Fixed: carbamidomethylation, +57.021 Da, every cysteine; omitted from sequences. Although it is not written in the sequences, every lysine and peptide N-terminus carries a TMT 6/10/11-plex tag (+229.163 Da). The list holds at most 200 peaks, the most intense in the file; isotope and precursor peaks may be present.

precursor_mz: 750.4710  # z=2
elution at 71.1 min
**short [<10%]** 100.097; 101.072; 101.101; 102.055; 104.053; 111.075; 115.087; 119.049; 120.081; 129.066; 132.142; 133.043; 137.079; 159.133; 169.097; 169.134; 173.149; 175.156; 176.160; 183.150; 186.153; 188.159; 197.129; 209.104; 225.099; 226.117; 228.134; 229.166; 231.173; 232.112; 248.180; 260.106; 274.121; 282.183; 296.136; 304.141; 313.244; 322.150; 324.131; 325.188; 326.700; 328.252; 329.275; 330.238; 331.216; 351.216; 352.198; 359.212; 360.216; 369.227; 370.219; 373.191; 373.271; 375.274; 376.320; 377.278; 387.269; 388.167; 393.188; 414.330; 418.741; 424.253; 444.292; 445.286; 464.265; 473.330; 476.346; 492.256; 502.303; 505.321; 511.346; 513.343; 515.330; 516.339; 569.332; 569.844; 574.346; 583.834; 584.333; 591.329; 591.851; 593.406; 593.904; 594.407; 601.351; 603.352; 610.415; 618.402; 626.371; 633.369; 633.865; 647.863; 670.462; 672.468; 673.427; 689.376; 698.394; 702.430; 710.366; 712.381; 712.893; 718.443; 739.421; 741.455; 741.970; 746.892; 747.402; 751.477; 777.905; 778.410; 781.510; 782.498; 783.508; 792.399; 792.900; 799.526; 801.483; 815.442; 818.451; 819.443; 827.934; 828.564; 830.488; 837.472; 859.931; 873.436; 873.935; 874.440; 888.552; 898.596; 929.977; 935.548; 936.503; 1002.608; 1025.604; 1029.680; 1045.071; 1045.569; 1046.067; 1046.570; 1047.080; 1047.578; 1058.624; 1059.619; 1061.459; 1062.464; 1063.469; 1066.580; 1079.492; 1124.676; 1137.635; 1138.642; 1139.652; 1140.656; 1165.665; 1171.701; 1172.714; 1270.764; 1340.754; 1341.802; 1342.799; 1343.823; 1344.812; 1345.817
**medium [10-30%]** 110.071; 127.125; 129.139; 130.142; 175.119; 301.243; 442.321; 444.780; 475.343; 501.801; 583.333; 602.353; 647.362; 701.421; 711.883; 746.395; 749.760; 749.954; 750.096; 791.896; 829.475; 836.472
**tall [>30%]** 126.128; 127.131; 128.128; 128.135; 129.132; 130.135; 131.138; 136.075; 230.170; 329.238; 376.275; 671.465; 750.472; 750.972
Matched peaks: 376.275 y1 +K, 475.343 y2 +V, 671.465 y4 +PV, 799.526 y5 +Q, 898.596 y6 +V, 1058.624 y7 +C, 1171.701 y8 +I, 329.238 b1 +V, 442.321 b2 +I, 602.353 b3 +C, 701.421 b4 +V, 829.475 b5 +Q, 1025.604 b7 +PV, 1124.676 b8 +V, 782.498 y5-NH3, 301.243 a1, 414.330 a2, 673.427 a4, 801.483 a5, 750.472 precursor++, 325.188 int. VQP, 373.191 int. ICV, 388.167 int. CVQ, 424.253 int. VQPV, 101.072 imm Q, 133.043 imm C(cam), 230.170 intact tag, 126.128 tag reporter, 127.125 tag reporter, 127.131 tag reporter, 128.128 tag reporter, 128.135 tag reporter, 129.132 tag reporter, 129.139 tag reporter, 130.135 tag reporter, 130.142 tag reporter, 131.138 tag reporter, 132.142 tag reporter isotope, 231.173 intact tag isotope, 330.238 b1 isotope, 377.278 y1 isotope, 476.346 y2 isotope, 603.352 b3 isotope, 672.468 y4 isotope, 702.430 b4 isotope, 750.972 precursor++ isotope, 751.477 precursor++ 2nd isotope, 783.508 y5-NH3 isotope, 1059.619 y7 isotope, 1172.714 y8 isotope
Rank 1: VICVQPVVK (secure, 99%)
Modifications: only the fixed ones; Theoretical neutral mass: 1498.9311 Da; Bonds covered: 7 of 8; Source protein: C4b-binding protein alpha chain (C4BPA, Q28065); Precursor neutral mass: 1498.927 Da; Residues the ladder does not order: P6-V7

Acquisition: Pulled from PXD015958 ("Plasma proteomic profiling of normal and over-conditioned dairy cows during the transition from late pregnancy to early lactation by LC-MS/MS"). The sample originates from Bos taurus. Sample details: strain: Holstein; material: blood plasma. The protease here was trypsin. The instrument in this experiment was Q Exactive Plus.